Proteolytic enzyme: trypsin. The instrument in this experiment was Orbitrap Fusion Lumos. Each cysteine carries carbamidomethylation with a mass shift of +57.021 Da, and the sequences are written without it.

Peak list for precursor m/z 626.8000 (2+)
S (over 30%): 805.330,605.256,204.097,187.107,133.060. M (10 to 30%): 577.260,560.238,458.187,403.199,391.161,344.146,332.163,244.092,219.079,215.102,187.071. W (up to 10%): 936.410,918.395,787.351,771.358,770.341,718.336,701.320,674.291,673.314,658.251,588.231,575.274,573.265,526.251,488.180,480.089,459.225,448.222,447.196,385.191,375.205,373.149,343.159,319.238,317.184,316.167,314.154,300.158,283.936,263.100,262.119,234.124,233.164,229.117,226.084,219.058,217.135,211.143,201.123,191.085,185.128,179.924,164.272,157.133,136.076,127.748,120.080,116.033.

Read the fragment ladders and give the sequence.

Precursor (2+) at m/z 626.8000: neutral mass 1251.585 Da.

We read the y series from the C-terminus, starting from water plus a proton (19.018):
y1 133.060: +114.042 = N
y2 204.097: +71.037 = A
y3 317.184: +113.087 = L/I
y4 448.222: +131.038 = M
Last y -> MH+ (whole peptide): 804.37 = residues left unassigned

b ladder as read from the N-terminus, with a proton (1.007) as the base:
b2 215.102: +214.095 = a gap, perhaps D + V
b3 344.146: +129.044 = E
b4 458.187: +114.041 = N
b5 605.256: +147.069 = F
b6 718.336: +113.080 = L/I
b8 936.410: +218.074 = a gap, perhaps A + M(+15.99), or M + S
From the final b ion to the whole peptide (MH+ minus water): 298.17 = residues left unassigned

Between the cleavages of b 718.336 and y 448.222, by the precursor mass: 87.04 = S

So far the sequence reads (214.095 Da)ENFLSMLAN, with masses in place of the unread parts. L stands for leucine or isoleucine, which have the same mass.

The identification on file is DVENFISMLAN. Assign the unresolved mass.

DV weighs 214.095, for the gap of 214.095.
The whole peptide comes to 1251.581 Da, against 1251.585 measured.

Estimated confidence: 0.99
Interpreted peaks:
m/z 133.060: y1
m/z 204.097: y2
m/z 317.184: y3
m/z 448.222: y4
m/z 215.102: b2
m/z 344.146: b3
m/z 458.187: b4
m/z 605.256: b5
m/z 718.336: b6
m/z 936.410: b8
m/z 116.033: y1-NH3
m/z 187.071: y2-NH3
m/z 300.158: y3-NH3
m/z 588.231: b5-NH3
m/z 701.320: b6-NH3
m/z 787.351: b7-H2O
m/z 918.395: b8-H2O
m/z 187.107: a2
m/z 577.260: a5
m/z 157.133: internal-LA-CO
m/z 185.128: internal-LA
m/z 191.085: internal-SM-CO
m/z 201.123: internal-IS
m/z 219.079: internal-SM
m/z 226.084: internal-EN-H2O
m/z 229.117: internal-VE
m/z 234.124: internal-NF-CO
m/z 244.092: internal-EN
m/z 262.119: internal-NF
m/z 314.154: internal-ISM-H2O
m/z 316.167: internal-MLA
m/z 332.163: internal-ISM
m/z 343.159: internal-VEN
m/z 373.149: internal-ENF-H2O
m/z 375.205: internal-NFI
m/z 391.161: internal-ENF
m/z 403.199: internal-SMLA
m/z 120.080: immonium F